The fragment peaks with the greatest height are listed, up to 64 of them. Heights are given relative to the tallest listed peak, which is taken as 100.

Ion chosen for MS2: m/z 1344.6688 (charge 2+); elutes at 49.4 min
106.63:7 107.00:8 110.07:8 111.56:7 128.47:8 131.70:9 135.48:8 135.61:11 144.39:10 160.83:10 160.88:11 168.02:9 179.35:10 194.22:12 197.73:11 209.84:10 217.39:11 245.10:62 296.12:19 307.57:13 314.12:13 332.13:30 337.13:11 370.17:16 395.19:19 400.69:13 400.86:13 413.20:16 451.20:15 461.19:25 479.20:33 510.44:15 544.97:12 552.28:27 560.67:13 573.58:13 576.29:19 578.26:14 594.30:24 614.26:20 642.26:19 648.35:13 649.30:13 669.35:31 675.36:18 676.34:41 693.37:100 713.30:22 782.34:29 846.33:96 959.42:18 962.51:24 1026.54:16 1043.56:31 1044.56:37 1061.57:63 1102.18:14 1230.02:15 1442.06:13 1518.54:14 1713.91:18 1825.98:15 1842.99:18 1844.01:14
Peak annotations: 846.33: y7, 959.42: y8 +L, 594.30: b5, 693.37: b6 +V, 962.51: b9 +PAT, 1061.57: b10 +V, 782.34: y7-CH4SO, 576.29: b5-H2O, 675.36: b6-H2O, 676.34: b6-NH3, 1043.56: b10-H2O, 1825.98: b18-NH3, 314.12: int PM[+15.9949]S-H2O, 332.13: int PM[+15.9949]S, 370.17: int PANS, 479.20: int PM[+15.9949]SF, 642.26: int PM[+15.9949]SFY, 713.30: int PM[+15.9949]SFYA, 110.07: imm. H
Sequence: QLHSQVPATVPANSSIVLPM[+15.9949]SFYAD
How sure: probable
PTMs: oxidation on M20
Formula: C120H186N30O38S
Monoisotopic mass: 2687.3265 Da
Mass error: -1.3 ppm
Explained intensity: 47%
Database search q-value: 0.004
Residues the ladder does not order: Q1-Q5, P7-T9, P11-V17, P19-D25

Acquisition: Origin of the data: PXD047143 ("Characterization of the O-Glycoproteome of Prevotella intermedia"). Species sampled: Prevotella intermedia ATCC 25611 = DSM 20706. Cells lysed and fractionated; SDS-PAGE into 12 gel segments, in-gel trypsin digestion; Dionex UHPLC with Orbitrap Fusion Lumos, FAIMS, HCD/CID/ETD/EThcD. Sample details: strain: ATCC 25611. Digestion enzyme: trypsin. Instrument for these spectra: Orbitrap Fusion Lumos.